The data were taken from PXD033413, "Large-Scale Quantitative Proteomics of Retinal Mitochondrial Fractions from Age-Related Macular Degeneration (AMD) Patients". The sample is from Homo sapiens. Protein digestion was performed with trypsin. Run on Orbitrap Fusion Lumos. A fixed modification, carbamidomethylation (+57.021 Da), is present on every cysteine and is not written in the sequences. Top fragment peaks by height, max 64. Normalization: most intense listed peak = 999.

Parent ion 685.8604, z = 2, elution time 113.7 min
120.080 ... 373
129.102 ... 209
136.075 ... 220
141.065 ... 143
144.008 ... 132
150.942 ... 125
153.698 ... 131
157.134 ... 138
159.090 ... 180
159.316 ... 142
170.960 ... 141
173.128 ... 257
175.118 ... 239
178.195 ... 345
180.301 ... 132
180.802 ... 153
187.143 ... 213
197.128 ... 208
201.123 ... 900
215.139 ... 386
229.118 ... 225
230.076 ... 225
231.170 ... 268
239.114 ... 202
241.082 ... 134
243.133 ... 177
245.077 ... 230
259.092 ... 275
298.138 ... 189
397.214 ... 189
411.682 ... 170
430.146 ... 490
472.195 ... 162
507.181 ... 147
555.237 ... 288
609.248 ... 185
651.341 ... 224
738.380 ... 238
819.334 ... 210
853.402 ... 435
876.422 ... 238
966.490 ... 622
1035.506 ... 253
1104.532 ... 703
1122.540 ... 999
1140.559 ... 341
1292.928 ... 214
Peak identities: 1122.540: b11-H2O+; 201.123: a2+; 966.490: b9+; 853.402: b8+; 1140.559: b11+; 231.170: y2+; 1035.506: b10-H2O+; 738.380: b7+; 229.118: b2+; 651.341: b6+; 397.214: b4-H2O+; 298.138: b3-H2O+
Likeliest peptide: DLSVVHSDLSSIV (0.99)
Modifications: none | Calculated mass: 1369.7089 Da | Precursor error: -1.9 ppm | Bond coverage: 6 of 12 | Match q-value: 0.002 | Protein match: CTD nuclear envelope phosphatase 1 (CTDNEP1, O95476) | Residues: 171-183 | Taxon: Homo sapiens | Neutral mass: 1369.706 Da